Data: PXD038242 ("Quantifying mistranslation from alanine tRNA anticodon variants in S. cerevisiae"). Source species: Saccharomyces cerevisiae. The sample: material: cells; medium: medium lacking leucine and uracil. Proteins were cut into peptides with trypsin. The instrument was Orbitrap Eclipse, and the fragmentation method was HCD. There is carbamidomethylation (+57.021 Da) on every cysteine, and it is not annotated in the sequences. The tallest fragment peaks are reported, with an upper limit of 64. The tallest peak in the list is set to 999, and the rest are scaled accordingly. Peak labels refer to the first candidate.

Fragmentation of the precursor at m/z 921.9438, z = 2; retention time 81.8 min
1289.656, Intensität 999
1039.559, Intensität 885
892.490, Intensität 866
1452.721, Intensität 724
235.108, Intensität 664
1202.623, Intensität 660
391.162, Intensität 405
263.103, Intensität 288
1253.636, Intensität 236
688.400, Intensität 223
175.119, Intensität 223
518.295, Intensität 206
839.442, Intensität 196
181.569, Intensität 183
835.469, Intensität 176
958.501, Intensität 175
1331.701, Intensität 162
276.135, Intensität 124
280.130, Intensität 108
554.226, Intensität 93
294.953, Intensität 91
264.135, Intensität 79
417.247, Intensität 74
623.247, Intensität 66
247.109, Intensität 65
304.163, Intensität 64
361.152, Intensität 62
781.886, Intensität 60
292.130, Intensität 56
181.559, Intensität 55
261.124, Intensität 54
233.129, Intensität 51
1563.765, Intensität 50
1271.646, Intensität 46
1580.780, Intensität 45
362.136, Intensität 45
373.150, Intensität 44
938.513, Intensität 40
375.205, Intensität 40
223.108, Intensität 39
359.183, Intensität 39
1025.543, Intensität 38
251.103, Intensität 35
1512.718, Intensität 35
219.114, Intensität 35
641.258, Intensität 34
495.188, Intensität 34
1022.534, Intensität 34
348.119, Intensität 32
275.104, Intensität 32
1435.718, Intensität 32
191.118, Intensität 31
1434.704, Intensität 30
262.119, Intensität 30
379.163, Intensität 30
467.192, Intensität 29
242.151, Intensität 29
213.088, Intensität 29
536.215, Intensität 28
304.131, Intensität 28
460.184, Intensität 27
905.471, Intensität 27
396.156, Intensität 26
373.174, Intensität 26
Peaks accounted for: 175.119 (y_1 +R), 304.163 (y_2 +E), 417.247 (y_3 +L), 518.295 (y_4 +T), 688.400 (y_5 +K[+42.0106]), 835.469 (y_6 +F), 892.490 (y_7 +G), 1039.559 (y_8 +F), 1202.623 (y_9 +Y), 1289.656 (y_10 +S), 1452.721 (y_11 +Y), 1580.780 (y_12 +Q), 263.103 (b_2 +DF), 391.162 (b_3 +Q), 554.226 (b_4 +Y), 641.258 (b_5 +S), 1022.534 (y_8-NH3), 1271.646 (y_10-H2O), 1434.704 (y_11-H2O), 1563.765 (y_12-NH3), 781.886 (y_12-H2O++), 373.150 (b_3-H2O), 536.215 (b_4-H2O), 623.247 (b_5-H2O), 235.108 (a_2), 223.108 (int(YS-CO)), 251.103 (int(YS)), 264.135 (int(QY-CO)), 276.135 (int(FQ)), 292.130 (int(QY)), 361.152 (int(QYS-H2O)), 375.205 (int(GFK[+42.0106])), 379.163 (int(QYS)), 1435.718 (y_11-H2O iso1)
Peptide call: DFQYSYFGFK[+42.0106]TLER
Estimated confidence: 0.99
Theoretical neutral mass: 1841.8625 Da | Error: +5.7 ppm | Protein's organism: Saccharomyces cerevisiae | Measured neutral mass: 1841.873 Da